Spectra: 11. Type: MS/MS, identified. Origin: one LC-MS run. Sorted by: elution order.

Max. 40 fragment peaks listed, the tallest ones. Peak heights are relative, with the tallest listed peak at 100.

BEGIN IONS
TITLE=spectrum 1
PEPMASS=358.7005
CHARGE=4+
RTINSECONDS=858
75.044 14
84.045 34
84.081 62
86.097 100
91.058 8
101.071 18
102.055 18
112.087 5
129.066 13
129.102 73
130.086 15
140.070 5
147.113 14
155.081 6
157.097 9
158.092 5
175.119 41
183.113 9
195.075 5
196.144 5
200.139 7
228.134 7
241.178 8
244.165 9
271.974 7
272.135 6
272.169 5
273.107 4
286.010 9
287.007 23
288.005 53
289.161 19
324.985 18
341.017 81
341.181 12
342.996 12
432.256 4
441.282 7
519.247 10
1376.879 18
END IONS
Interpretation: VGAATETELKERK
Probability correct: 90%
Also possible: none
Assignments: 147.11 is y1; 432.26 is y3; 157.10 is b2; 228.13 is b3; 130.09 is y1-NH3; 272.17 is y4-NH3++; 129.10 is a2; 200.14 is a3; 84.05 is imm. E-H2O; 84.08 is imm. K-NH3; 86.10 is imm. L/I; 102.06 is imm. E; 112.09 is imm. R-NH3

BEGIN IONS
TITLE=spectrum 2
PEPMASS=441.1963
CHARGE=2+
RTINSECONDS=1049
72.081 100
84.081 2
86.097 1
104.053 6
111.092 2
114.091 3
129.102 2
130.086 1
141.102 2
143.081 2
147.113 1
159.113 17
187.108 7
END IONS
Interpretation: VSMDNGMK
Probability correct: 90%
Also possible: none
Assignments: 147.11 is y1; 187.11 is b2; 129.10 is y1-H2O; 130.09 is y1-NH3; 159.11 is a2; 72.08 is imm. V; 84.08 is imm. K-NH3; 104.05 is imm. M

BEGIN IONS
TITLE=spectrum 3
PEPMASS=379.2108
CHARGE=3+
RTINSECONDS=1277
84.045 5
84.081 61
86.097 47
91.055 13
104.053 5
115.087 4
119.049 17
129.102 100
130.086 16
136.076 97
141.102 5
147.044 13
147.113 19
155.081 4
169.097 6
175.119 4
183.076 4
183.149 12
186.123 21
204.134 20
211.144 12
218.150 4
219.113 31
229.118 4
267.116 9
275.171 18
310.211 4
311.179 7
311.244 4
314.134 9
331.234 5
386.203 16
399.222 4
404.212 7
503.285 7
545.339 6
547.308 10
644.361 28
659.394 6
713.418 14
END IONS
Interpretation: YMKPLVEAGK
Probability correct: 99%
Also possible: none
Assignments: 147.11 is y1; 204.13 is y2; 275.17 is y3; 404.21 is y4; 503.29 is y5; 713.42 is y7; 129.10 is y1-H2O; 130.09 is y1-NH3; 186.12 is y2-H2O; 386.20 is y4-H2O; 267.12 is a2; 183.15 is int(PL-CO); 211.14 is int(PL); 229.12 is int(VE); 310.21 is int(PLV); 84.05 is imm. E-H2O; 84.08 is imm. K-NH3; 86.10 is imm. L/I; 104.05 is imm. M; 136.08 is imm. Y

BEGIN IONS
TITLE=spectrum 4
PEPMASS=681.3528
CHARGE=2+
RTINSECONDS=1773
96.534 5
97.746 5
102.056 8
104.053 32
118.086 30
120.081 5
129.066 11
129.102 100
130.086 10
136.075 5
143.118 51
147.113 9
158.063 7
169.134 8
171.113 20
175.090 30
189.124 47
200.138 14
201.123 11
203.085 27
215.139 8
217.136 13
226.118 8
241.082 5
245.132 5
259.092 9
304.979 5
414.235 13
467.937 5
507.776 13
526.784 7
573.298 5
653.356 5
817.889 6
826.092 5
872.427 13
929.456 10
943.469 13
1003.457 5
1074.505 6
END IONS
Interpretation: VAKDKEEEIMAV
Probability correct: 90%
Also possible: none
Assignments: 118.09 is y1; 189.12 is y2; 171.11 is b2; 414.24 is b4; 929.46 is b8; 653.36 is b6-H2O; 143.12 is a2; 102.06 is imm. E; 104.05 is imm. M

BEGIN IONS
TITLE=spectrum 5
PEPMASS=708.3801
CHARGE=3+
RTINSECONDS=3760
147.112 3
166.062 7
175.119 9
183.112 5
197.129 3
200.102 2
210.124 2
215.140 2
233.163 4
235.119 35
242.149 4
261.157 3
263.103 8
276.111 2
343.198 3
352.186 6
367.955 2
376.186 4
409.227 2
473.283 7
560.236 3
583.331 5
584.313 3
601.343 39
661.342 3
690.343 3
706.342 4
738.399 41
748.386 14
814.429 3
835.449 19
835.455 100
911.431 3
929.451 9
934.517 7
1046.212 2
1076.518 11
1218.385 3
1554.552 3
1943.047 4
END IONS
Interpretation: AGLTKEDVDFLVPHQANIR
Probability correct: 99%
Also possible: none
Assignments: 175.12 is y1; 473.28 is y4; 601.34 is y5; 738.40 is y6; 835.46 is y7; 934.52 is y8; 242.15 is b3; 343.20 is b4; 814.43 is b8; 929.45 is b9; 1076.52 is b10; 584.31 is y5-NH3; 197.13 is int(VP); 200.10 is int(QA); 215.14 is int(LT); 233.16 is int(FL-CO); 235.12 is int(PH); 261.16 is int(FL); 263.10 is int(DF); 376.19 is int(DFL); 661.34 is int(PHQANI)

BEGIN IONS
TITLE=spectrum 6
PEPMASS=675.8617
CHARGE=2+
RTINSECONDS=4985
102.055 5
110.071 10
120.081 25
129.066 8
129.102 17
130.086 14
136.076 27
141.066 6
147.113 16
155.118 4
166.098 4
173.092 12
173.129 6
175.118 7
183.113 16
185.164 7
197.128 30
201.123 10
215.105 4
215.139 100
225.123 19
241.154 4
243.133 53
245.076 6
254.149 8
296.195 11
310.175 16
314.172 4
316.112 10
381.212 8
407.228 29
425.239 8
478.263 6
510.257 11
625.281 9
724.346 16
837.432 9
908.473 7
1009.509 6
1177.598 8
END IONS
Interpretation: ELVTALVDEAYK
Probability correct: 99%
Also possible: none
Assignments: 147.11 is y1; 310.18 is y2; 381.21 is y3; 510.26 is y4; 625.28 is y5; 724.35 is y6; 837.43 is y7; 908.47 is y8; 1009.51 is y9; 243.13 is b2; 129.10 is y1-H2O; 130.09 is y1-NH3; 225.12 is b2-H2O; 425.24 is b4-H2O; 102.06 is a1; 215.14 is a2; 173.09 is int(TA); 173.13 is int(VT-CO); 183.11 is int(VT-H2O); 201.12 is int(VT); 245.08 is int(DE); 316.11 is int(DEA); 136.08 is imm. Y

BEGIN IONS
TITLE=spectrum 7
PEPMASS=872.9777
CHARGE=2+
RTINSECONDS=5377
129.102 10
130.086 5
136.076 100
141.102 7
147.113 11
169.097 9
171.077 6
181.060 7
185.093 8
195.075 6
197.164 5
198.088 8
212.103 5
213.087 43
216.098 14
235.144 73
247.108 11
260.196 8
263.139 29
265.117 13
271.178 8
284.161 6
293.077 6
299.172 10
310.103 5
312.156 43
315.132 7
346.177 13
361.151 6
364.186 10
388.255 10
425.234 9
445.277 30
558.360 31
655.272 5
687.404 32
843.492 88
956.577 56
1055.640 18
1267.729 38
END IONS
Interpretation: VYTNPDVIGVEIGGALK
Probability correct: 99%
Also possible: none
Assignments: 147.11 is y1; 260.20 is y2; 388.26 is y4; 445.28 is y5; 558.36 is y6; 687.40 is y7; 843.49 is y9; 956.58 is y10; 1055.64 is y11; 1267.73 is y13; 263.14 is b2; 364.19 is b3; 129.10 is y1-H2O; 130.09 is y1-NH3; 346.18 is b3-H2O; 235.14 is a2; 185.09 is int(PD-CO); 198.09 is int(TN-H2O); 212.10 is int(NP); 213.09 is int(PD); 216.10 is int(TN); 247.11 is int(YT-H2O); 265.12 is int(YT); 299.17 is int(IGGA); 312.16 is int(PDV); 136.08 is imm. Y

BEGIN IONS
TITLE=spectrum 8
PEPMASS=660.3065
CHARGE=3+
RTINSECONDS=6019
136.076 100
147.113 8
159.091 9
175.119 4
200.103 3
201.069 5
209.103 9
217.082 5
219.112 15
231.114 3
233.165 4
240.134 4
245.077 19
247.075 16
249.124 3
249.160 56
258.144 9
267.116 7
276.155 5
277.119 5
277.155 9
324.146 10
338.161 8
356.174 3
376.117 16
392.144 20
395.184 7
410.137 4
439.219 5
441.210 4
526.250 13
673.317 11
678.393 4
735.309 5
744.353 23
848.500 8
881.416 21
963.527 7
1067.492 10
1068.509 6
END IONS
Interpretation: IYMDEFLWHAFSYEK
Probability correct: 99%
Also possible: none
Assignments: 147.11 is y1; 276.16 is y2; 439.22 is y3; 526.25 is y4; 673.32 is y5; 744.35 is y6; 881.42 is y7; 441.21 is y7++; 1067.49 is y8; 277.16 is b2; 258.14 is y2-H2O; 249.16 is a2; 209.10 is int(HA); 217.08 is int(DE-CO); 219.11 is int(AF); 245.08 is int(DE); 247.08 is int(MD); 249.12 is int(EF-CO); 277.12 is int(EF); 324.15 is int(WH); 356.17 is int(HAF); 376.12 is int(MDE); 392.14 is int(DEF); 395.18 is int(WHA); 410.14 is int(YMD); 136.08 is imm. Y; 159.09 is imm. W

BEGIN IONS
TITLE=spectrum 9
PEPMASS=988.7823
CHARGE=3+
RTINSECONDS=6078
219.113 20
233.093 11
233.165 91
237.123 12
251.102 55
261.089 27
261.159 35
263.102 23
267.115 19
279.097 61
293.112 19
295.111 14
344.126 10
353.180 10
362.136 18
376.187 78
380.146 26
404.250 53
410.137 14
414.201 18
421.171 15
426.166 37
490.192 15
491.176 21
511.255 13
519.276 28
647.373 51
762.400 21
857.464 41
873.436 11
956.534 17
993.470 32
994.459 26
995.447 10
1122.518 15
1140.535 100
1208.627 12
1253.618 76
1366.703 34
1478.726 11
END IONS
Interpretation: IFDYMETYDYEQLLFCQDKDSGLK
Probability correct: 90%
Also possible: none
Assignments: 404.25 is y4; 519.28 is y5; 647.37 is y6; 762.40 is y7; 993.47 is y9; 1140.54 is y10; 1253.62 is y11; 1366.70 is y12; 261.16 is b2; 376.19 is b3; 873.44 is y8-NH3; 1122.52 is y10-H2O; 233.17 is a2; 251.10 is int(DY-CO); 261.09 is int(ME); 263.10 is int(FD); 267.12 is int(YM-CO); 279.10 is int(DY); 293.11 is int(YE); 295.11 is int(YM); 344.13 is int(MET-H2O); 362.14 is int(MET); 380.15 is int(TYD); 410.14 is int(DYM); 421.17 is int(YEQ); 426.17 is int(FDY)

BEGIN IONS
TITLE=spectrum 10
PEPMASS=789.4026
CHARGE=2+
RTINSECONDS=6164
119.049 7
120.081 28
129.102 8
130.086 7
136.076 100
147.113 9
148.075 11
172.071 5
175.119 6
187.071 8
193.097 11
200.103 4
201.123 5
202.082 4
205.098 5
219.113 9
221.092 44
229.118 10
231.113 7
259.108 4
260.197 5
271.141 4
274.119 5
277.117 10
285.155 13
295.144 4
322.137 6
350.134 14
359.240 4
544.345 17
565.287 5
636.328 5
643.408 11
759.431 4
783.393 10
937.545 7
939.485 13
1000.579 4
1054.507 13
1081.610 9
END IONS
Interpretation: YGEFGSFFVGNLLK
Probability correct: 99%
Also possible: none
Assignments: 147.11 is y1; 260.20 is y2; 544.35 is y5; 643.41 is y6; 937.55 is y8; 1081.61 is y10; 221.09 is b2; 350.13 is b3; 129.10 is y1-H2O; 130.09 is y1-NH3; 193.10 is a2; 322.14 is a3; 172.07 is int(GN); 187.07 is int(GE); 205.10 is int(FG); 259.11 is int(EF-H2O); 271.14 is int(VGN); 277.12 is int(EF); 285.16 is int(GNL); 295.14 is int(FF); 120.08 is imm. F; 136.08 is imm. Y
Probable second peptide in the scan: IDYMNGVFAWGFR, 2+, precursor 788.37. Ions: 175.12 is y1; 229.12 is b2; 565.29 is y4; 636.33 is y5; 783.39 is y6; 939.49 is y8

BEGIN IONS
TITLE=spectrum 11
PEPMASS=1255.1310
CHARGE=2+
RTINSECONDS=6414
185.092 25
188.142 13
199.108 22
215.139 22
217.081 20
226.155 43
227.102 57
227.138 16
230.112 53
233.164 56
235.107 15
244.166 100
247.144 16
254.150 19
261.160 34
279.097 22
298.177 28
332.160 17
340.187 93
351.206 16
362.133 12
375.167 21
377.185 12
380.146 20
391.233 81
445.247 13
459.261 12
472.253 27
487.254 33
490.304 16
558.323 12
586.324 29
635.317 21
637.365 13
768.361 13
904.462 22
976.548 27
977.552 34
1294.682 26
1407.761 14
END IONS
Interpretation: FLTGAYDTSFIDTTPELFVFPK
Probability correct: 90%
Also possible: none
Assignments: 244.17 is y2; 391.23 is y3; 490.30 is y4; 637.37 is y5; 976.55 is y8; 261.16 is b2; 768.36 is b7; 226.16 is y2-H2O; 227.14 is y2-NH3; 472.25 is b5-H2O; 635.32 is b6-H2O; 233.16 is a2; 230.11 is int(TGA); 340.19 is int(PEL); 362.13 is int(YDT-H2O); 380.15 is int(YDT); 487.25 is int(PELF); 586.32 is int(PELFV)

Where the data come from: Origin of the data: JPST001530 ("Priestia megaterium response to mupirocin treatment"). The sample material stems from Priestia megaterium NBRC 15308 = ATCC 14581. The study examines the expression of two isoleucyl-tRNA synthetase genes (ileS1, constitutive; ileS2, stress-induced and conferring mupirocin resistance) in Priestia megaterium. Cells were grown under control conditions and with mupirocin, and their proteomes were analysed. Proteomic analysis of Priestia megaterium cells on a Q Exactive mass spectrometer. Protein digestion was performed with trypsin. Data acquired on Q Exactive.